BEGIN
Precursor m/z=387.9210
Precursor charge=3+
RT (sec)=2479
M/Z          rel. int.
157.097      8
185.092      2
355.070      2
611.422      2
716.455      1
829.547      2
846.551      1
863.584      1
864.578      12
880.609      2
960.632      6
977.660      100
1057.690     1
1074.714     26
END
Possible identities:
1. SPPLRPRLLL 0.90
PTMs: none
Chemical formula: C54H96N16O12
Mass error: +1.6 ppm
Share of listed intensity explained: 89%
Cleavages seen: 4 of 9
Protein: Attractin (ATRN, O75882)
Location: 54-63
Measured neutral mass: 1160.741 Da
Residues whose order the peaks leave open: L4-R5, P6-L10
Ion assignments: 157.097 is a(2), 185.092 is b(2), 611.422 is y(5), 863.584 is y(7)-NH3, 880.609 is y(7), 960.632 is y(8)-NH3, 977.660 is y(8), 1057.690 is y(9)-NH3, 1074.714 is y(9)

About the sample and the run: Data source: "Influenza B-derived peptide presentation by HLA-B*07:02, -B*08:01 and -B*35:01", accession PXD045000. The sample was taken from Homo sapiens. The study identifies influenza B virus peptides presented by HLA-B*07:02, -B*08:01 and -B*35:01, using C1R B-lymphoblastoid cells transfected with each allele, infected with influenza B or left uninfected, and profiling HLA class I immunopeptidomes. This deposit holds the uninfected C1R.B*07:02 and C1R.B*35:01 samples, each split into 9 peptide fraction pools. Sample conditions: strain: C1R.B*07:02; material: B-lymphoblastoid cells; genotype: transfected with HLA-B*07:02; treatment: uninfected; extract: HLA class I peptides immunopurified with W6/32 antibody; fraction: pool 6. Prep note: protease digestion skipped. For these measurements the instrument was Q Exactive.